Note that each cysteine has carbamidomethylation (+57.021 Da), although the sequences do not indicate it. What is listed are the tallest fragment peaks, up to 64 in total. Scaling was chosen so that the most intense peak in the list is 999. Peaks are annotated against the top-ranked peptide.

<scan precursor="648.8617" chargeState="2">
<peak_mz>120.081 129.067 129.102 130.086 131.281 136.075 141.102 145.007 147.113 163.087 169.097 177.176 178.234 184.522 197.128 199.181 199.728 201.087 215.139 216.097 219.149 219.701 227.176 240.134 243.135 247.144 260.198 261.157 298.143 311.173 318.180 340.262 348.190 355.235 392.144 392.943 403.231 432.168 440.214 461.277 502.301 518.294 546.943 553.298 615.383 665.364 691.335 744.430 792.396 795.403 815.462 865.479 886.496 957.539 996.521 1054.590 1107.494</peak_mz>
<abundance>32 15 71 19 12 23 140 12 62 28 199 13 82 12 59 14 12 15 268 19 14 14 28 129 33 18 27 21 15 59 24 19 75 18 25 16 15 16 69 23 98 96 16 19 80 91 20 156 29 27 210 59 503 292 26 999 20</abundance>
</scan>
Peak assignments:
* 147.113 = y1 +K
* 260.198 = y2 +I
* 502.301 = y4 +NQ
* 615.383 = y5 +L
* 744.430 = y6 +E
* 815.462 = y7 +A
* 886.496 = y8 +A
* 957.539 = y9 +A
* 1054.590 = y10 +P
* 243.135 = b2 +EI
* 553.298 = b6
* 129.102 = y1-H2O
* 130.086 = y1-NH3
* 215.139 = a2
* 141.102 = int PA-CO
* 169.097 = int PA
* 201.087 = int AE
* 240.134 = int PAA
* 311.173 = int PAAA
* 440.214 = int PAAAE
Match: EIPAAAELNQIK
Confidence: 99%
Alternatives: none
Modified residues: none
Chemical formula: C57H97N15O19
Bonds covered: 9 of 11
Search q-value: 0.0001
Protein match: Membrane magnesium transporter (LOC113500982, A0A7E5WC61)
Residues: 69-80
Species: Trichoplusia ni
Observed mass: 1295.709 Da
Order not shown by the fragments: E1-I2, N9-Q10

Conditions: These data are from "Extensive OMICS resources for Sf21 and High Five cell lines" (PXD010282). Species listed for the study: Spodoptera frugiperda and Trichoplusia ni. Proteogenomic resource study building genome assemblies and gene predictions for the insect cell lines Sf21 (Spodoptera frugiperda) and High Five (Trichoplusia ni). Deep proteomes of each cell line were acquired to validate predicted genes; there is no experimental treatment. Sample conditions: strain: High Five; material: cells; extract: tryptic peptides, high pH reversed-phase prefractionated; method: MaxQuant Andromeda peak list, HCD FTMS. Proteolytic enzyme: trypsin. Charge deconvolution was applied to those fragments whose charge was readable.